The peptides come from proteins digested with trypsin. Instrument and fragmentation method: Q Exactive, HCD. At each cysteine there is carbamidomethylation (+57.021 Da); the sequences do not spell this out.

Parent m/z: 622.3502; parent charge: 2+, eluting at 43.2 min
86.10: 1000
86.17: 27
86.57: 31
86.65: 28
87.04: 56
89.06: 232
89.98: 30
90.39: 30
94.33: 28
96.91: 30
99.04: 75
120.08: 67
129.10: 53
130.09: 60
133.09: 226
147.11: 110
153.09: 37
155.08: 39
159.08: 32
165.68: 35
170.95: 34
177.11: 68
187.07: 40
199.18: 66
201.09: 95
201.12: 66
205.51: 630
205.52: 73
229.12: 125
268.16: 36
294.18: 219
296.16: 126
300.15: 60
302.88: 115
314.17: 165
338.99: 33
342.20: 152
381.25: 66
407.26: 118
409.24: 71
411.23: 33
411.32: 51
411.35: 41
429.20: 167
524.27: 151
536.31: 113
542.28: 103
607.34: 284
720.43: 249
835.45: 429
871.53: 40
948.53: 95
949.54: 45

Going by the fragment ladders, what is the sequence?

The 2+ precursor ion, m/z 622.3502, has neutral mass 1242.686 Da.

Start at 19.018 (water plus a proton) and follow the y series from the C-terminus:
y1 147.11: +128.09 = K
y2 294.18: +147.07 = F
y3 407.26: +113.08 = L/I
y4 536.31: +129.05 = E
y5 607.34: +71.03 = A
y6 720.43: +113.09 = L/I
y7 835.45: +115.02 = D
y8 948.53: +113.08 = L/I
Remainder from the last y ion to MH+: 295.16 = a gap of unknown composition

b series, read from the N-terminus, starting from a proton (1.007):
b? 296.16: +295.15 = a gap of unknown composition
b? 409.24: +113.08 = L/I
b? 524.27: +115.03 = D

So far the sequence reads [gap 295.15]LDLAELFK, with masses in place of the unread parts. Mass does not tell L from I, so L stands for either.

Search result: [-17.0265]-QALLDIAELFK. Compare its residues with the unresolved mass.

295.15 = [-17.0265]-QAL (calculated 295.153)
Total: 1242.686 Da calculated, 1242.686 Da from the precursor.

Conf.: very high
Annotation: 86.10 = imm(L/I) | 120.08 = imm(F) | 129.10 = y1-H2O | 130.09 = y1-NH3 | 147.11 = y1 | 155.08 = a2 | 201.09 = internal-AE | 201.12 = internal-LD-CO | 229.12 = internal-LD | 268.16 = a3 | 294.18 = y2 | 296.16 = b3 | 300.15 = internal-DIA | 314.17 = internal-IAE | 342.20 = internal-LLD | 381.25 = a4 | 407.26 = y3 | 409.24 = b4 | 429.20 = internal-DIAE | 524.27 = b5 | 536.31 = y4 | 607.34 = y5 | 720.43 = y6 | 835.45 = y7 | 948.53 = y8